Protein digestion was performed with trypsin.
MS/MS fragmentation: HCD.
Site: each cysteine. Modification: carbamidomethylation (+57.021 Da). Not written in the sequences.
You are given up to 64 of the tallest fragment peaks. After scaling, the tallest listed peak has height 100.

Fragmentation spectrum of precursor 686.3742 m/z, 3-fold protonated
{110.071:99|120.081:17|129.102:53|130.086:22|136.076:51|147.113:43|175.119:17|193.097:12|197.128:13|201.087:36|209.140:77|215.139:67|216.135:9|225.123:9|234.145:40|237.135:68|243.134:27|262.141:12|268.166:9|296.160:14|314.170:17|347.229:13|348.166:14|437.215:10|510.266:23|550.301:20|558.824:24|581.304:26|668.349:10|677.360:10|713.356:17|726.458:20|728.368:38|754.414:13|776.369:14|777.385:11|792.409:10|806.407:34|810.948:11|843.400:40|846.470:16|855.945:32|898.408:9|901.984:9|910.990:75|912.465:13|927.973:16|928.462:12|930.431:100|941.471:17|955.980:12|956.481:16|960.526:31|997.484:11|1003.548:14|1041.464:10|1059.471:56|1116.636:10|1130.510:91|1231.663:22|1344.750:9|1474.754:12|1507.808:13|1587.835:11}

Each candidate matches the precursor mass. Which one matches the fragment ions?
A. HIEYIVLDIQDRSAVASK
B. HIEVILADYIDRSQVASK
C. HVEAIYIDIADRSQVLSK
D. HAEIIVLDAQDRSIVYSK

Option C.

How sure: confident
Assignments: {"110.07": "Imm-H", "129.10": "y1-H2O", "130.09": "y1-NH3", "136.08": "Imm-Y", "147.11": "y1", "201.09": "int EA", "209.14": "a2", "215.14": "y4-NH3 2+", "216.14": "y2-H2O", "234.15": "y2", "237.14": "b2", "347.23": "y3", "348.17": "b3-H2O", "437.22": "b4", "550.30": "b5", "558.82": "y10 2+", "713.36": "b6", "754.41": "y13 2+", "806.41": "b14 2+", "810.95": "y14 2+", "846.47": "y15 2+", "855.95": "b15 2+", "901.98": "y16-H2O 2+", "910.99": "y16 2+", "941.47": "b8", "960.53": "y17 2+", "1003.55": "y9", "1116.64": "y10", "1231.66": "y11", "1344.75": "y12", "1507.81": "y13"}
Looks chimeric with: ELAESDFASTFR, 2+, precursor 686.82. Ions: y1 175.12, b2 243.13, b3 314.17, y4 510.27, y5 581.30, y6 728.37, y7 843.40, y8 930.43, y9 1059.47, y10 1130.51